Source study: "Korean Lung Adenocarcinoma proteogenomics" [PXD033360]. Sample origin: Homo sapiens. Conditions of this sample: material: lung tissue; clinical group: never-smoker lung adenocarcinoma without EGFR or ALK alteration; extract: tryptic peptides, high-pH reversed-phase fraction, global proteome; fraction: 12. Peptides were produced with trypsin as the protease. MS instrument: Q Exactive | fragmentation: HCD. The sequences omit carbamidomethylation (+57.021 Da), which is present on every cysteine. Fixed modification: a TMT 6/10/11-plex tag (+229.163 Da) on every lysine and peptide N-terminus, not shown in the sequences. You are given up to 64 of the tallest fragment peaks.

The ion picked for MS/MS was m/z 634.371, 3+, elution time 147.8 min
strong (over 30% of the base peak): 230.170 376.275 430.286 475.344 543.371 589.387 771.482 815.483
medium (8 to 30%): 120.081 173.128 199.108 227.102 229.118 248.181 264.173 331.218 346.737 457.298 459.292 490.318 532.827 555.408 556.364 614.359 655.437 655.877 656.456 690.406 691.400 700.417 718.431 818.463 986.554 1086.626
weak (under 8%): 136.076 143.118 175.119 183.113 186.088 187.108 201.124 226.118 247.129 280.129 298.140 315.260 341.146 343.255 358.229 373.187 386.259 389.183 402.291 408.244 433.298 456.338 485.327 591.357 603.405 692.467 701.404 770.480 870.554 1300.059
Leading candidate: TVLLDVTDPENVK
Probability correct: 99%
Chemical formula: C79[13C]8H147N17[15N]2O27
Calculated monoisotopic mass: 1900.0923 Da
Explained intensity: 66%
Cleavages seen: 11 of 12
Protein match: Dehydrogenase/reductase SDR family member 9 (DHRS9, Q9BPW9)
Location: 79-91
Ions assigned: 173.128 VT-CO internal, 183.113 VT-H2O internal, 199.108 PE-CO internal, 201.124 VT internal, 227.102 PE internal, 229.118 LD internal, 230.170 tag ion, 331.218 b1, 341.146 PEN internal, 376.275 y1, 402.291 a2, 408.244 y5++, 430.286 b2, 475.344 y2, 543.371 b3, 589.387 y3, 656.456 b4, 700.417 y4-H2O, 701.404 y4-NH3, 718.431 y4, 771.482 b5, 815.483 y5, 870.554 b6, 1086.626 b8